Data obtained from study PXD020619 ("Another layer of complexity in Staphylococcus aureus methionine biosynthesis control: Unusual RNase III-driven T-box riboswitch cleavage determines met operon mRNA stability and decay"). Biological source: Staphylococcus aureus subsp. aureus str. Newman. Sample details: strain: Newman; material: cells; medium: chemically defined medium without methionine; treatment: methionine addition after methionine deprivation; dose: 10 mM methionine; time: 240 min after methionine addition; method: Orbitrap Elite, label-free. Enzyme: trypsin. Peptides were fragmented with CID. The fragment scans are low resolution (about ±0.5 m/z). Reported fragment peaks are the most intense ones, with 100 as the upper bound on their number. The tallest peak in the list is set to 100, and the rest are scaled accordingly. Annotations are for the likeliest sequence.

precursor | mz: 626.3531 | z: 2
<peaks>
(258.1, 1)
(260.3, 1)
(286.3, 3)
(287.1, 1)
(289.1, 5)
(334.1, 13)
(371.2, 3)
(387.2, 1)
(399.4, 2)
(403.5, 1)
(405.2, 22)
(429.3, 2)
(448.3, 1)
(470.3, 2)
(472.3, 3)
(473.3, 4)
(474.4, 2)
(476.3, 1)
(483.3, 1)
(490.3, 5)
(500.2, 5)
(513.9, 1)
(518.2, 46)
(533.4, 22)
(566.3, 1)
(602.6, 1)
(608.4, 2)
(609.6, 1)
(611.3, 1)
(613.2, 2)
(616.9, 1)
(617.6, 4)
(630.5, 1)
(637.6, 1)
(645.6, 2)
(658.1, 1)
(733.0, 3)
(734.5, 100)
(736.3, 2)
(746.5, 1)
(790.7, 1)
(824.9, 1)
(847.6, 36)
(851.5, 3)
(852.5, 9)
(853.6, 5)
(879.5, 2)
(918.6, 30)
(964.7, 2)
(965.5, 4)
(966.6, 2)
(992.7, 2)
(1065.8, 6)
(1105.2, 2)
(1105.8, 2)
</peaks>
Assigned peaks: 334.1 (b_3), 405.2 (b_4), 490.3 (a_5), 500.2 (b_5-H2O), 518.2 (b_5), 533.4 (y_9++), 617.6 (parent-H2O++), 734.5 (y_6), 847.6 (y_7), 851.5 (a_8), 918.6 (y_8), 1065.8 (y_9), 1105.8 (b_10)
Candidates:
#1 DAFALPYTIIK	0.99
Molecular formula: C61H94N12O16
Calculated monoisotopic mass: 1250.6911 Da
Error: +0.5 ppm
Intensity explained: 77%
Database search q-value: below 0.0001
Protein match: Uncharacterized protein (NWMN_0314, A0A0H3K6U2)
Protein positions: 12-22
Organism: Staphylococcus aureus